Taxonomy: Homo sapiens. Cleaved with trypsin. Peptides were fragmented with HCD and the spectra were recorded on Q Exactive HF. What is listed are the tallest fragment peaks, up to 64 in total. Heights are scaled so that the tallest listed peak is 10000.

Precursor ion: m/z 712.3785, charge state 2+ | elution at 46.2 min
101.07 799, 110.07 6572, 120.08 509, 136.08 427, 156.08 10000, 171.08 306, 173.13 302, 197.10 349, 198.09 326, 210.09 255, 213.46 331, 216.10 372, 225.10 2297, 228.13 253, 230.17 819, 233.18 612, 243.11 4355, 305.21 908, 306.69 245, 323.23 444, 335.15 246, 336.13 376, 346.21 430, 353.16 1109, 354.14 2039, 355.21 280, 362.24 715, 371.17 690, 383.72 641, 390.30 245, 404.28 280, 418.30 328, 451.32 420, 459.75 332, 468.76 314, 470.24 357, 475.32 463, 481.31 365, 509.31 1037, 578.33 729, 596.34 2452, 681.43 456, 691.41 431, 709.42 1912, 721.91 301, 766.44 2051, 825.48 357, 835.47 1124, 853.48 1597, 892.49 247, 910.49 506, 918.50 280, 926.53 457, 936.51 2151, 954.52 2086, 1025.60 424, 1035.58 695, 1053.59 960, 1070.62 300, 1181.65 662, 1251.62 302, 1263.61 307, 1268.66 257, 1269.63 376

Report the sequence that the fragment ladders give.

A precursor at m/z 712.3785 with charge 2+ means a neutral mass of 1422.742 Da.

We read the y series from the C-terminus, starting from water plus a proton (19.018):
y1 156.08: +137.06 = H
y2 243.11: +87.03 = S
y3 371.17: +128.06 = Q
y4 470.24: +99.07 = V
Delta mass, final y ion to intact peptide (MH+): 953.51 = a gap that this step does not resolve

In the b series, reading runs from the N-terminus and begins at a proton (1.007):
b1 362.24: +361.23 = G with the terminal +304.21
b2 509.31: +147.07 = F
b3 596.34: +87.03 = S
b4 709.42: +113.08 = L/I
b5 766.44: +57.02 = G
b6 853.48: +87.04 = S
b7 954.52: +101.04 = T
b8 1053.59: +99.07 = V
b9 1181.65: +128.06 = Q
What remains between the final b ion and the whole peptide (MH+, less water)? 224.09 = a gap (could be H + S, in either order)

The sequence assigned to this spectrum is (+304.21)-GFSLGSTVQSH, and its computed mass is 1422.743 Da. The masses do not tell L from I, so that choice is not read from the ladders.

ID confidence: near certain
Assigned peaks: 101.07 [Q immonium] | 110.07 [H immonium] | 120.08 [F immonium] | 156.08 [y(1)] | 198.09 [int QS-18] | 216.10 [int QS] | 225.10 [y(2)-18] | 228.13 [int VQ] | 243.11 [y(2)] | 305.21 [tag ion] | 353.16 [y(3)-18] | 354.14 [y(3)-17] | 362.24 [b(1)] | 371.17 [y(3)] | 470.24 [y(4)] | 481.31 [a(2)] | 509.31 [b(2)] | 578.33 [b(3)-18] | 596.34 [b(3)] | 681.43 [a(4)] | 691.41 [b(4)-18] | 709.42 [b(4)] | 766.44 [b(5)] | 825.48 [a(6)] | 835.47 [b(6)-18] | 853.48 [b(6)] | 926.53 [a(7)] | 936.51 [b(7)-18] | 954.52 [b(7)] | 1025.60 [a(8)] | 1035.58 [b(8)-18] | 1053.59 [b(8)] | 1181.65 [b(9)]